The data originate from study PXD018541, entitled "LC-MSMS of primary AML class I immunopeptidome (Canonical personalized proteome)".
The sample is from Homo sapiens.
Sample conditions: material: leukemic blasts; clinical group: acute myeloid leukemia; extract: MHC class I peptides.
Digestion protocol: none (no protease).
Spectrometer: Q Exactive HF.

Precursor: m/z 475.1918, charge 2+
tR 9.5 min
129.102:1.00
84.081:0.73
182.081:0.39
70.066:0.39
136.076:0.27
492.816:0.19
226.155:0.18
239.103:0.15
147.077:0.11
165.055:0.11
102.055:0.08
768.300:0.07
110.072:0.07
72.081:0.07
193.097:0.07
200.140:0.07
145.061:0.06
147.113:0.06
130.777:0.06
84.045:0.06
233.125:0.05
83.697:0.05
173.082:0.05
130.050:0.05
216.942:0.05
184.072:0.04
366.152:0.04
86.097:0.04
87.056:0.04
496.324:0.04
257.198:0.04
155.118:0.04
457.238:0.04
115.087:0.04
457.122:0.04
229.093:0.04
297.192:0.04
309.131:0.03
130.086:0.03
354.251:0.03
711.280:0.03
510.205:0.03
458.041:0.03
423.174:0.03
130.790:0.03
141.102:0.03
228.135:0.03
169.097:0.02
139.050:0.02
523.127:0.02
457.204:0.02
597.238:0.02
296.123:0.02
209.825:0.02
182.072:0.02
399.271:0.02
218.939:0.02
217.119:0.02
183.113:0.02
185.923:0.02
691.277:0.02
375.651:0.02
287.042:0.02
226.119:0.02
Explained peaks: 182.08 y1 | 239.10 y2 | 296.12 y3 | 309.13 b4 | 366.15 b5 | 423.17 b6 | 510.21 b7 | 597.24 b8 | 711.28 b10 | 768.30 b11 | 375.65 b11-18^2 | 87.06 a2 | 110.07 imm(H) | 136.08 imm(Y)
Best hit: GGGHGGSSGGGY, 99%
Modifications: none
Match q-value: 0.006
From protein: Keratin, type I cytoskeletal 10 (KRT10, P13645)
Position in protein: 488-499
Organism: Homo sapiens
Order not shown by the fragments: G1-H4